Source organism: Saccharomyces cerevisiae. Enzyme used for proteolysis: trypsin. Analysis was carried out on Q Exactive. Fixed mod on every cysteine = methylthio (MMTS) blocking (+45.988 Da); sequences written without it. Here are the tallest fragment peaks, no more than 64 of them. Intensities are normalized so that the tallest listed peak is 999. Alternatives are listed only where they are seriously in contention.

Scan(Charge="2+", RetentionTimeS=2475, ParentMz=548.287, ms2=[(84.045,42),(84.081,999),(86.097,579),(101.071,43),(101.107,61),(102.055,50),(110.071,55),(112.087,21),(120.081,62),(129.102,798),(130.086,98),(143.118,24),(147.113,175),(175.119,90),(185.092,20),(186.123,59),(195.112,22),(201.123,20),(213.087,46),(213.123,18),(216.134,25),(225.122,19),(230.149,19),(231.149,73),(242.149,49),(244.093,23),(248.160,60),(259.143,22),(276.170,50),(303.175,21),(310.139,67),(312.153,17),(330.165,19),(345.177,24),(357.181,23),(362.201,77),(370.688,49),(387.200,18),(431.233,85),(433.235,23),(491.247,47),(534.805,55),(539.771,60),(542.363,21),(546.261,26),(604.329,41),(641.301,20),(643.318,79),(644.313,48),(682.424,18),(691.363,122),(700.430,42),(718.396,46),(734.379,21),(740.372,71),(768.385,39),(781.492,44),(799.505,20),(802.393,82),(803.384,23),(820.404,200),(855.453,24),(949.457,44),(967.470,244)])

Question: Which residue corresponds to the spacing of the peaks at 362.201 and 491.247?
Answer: Gap: 129.046 | Match: glutamate (E) | Residue mass: 129.043

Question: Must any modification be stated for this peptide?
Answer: No.

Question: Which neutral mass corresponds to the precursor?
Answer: 1094.559 Da [(m/z − 1.00728) × 2].

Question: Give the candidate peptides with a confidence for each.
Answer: KFESLENTK (firm)

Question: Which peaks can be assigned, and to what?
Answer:
ion	m/z
y1	147.113
y2	248.160
y3	362.201
y4	491.247
y5	604.329
y6	691.363
y7	820.404
y8	967.470
b2	276.170
b8	949.457
y1-H2O	129.102
y1-NH3	130.086
y2-H2O	230.149
y3-NH3	345.177
y7-H2O	802.393
y7-NH3	803.384
b2-NH3	259.143
b3-H2O	387.200
a1	101.107
p-NH3++	539.771
internal-ESL-H2O	312.153
internal-ESL	330.165
imm E-H2O	84.045
imm K-NH3	84.081
imm L/I	86.097
imm E	102.055
imm F	120.081

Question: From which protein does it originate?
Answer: NET1-associated nuclear protein 1 (NAN1, Q02931), residues 640 to 648.

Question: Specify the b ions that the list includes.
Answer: b2 and b8.

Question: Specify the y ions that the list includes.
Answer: y1, y2, y3, y4, y5, y6, y7 and y8.